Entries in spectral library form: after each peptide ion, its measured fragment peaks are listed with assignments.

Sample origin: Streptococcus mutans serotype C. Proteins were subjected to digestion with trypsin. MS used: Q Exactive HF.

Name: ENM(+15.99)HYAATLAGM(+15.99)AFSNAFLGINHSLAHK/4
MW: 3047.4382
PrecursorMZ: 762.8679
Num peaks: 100
215.140 14 TL internal
227.176 24
229.119 9
239.113 8
260.198 30
266.162 12 y2-H2O+
273.121 11 SNA internal
276.102 29 AGM(+15.99) internal
284.170 14 y2+
303.672 62
345.104 8
355.208 15 y3+
373.281 13
420.189 14 AFSN internal
447.277 10
450.177 9
458.188 10
458.689 11 b8-H2O++
459.187 13 b8-H2O++ iso1
465.283 10
466.280 9
474.200 12
488.250 9
504.320 14
524.236 8 b9++
546.293 33
547.307 9
555.325 13 y5+
574.779 8
588.267 13 b11++
596.793 11
597.288 11
606.300 12
617.408 23
618.850 13 y11++
645.253 8
659.380 10
673.250 10 b5-H2O+
685.291 11
691.257 28 b5+
692.392 15 y6+
702.314 12
719.366 10
734.323 11
744.272 12 b6-H2O+
754.899 51 y14++
755.914 10
789.413 15 y7-NH3+
789.697 9
790.366 9
806.439 47 y7+
807.431 11
817.370 10
826.371 9
828.435 50 y15++
833.329 26 b7+
834.351 9
846.472 30
863.948 33 y16++
870.387 11
898.348 26
916.363 80 b8-H2O+
919.507 11 y8+
933.488 10
933.987 12 y18-CH4SO++
934.378 46 b8+
938.458 12
939.457 14
959.506 10 y9-NH3+
961.495 61
962.501 89
965.980 12 y18++
966.463 24
969.499 10 y19-CH4SO++
976.535 100 y9+
995.493 13
1001.489 14 y19++
1002.006 14
1029.449 32 b9-H2O+
1047.458 11 b9+
1049.459 11
1074.605 20
1075.582 26
1089.613 54 y10+
1090.631 22
1109.547 27
1110.539 44
1118.488 14 b10+
1123.560 10
1124.559 10
1125.530 11
1175.532 25 b11+
1192.609 11
1193.584 32
1211.585 15
1236.685 49 y11+
1237.658 24
1307.727 11 y12+
1508.776 12 y14+
1509.785 15 y14+ iso1
Reliability: high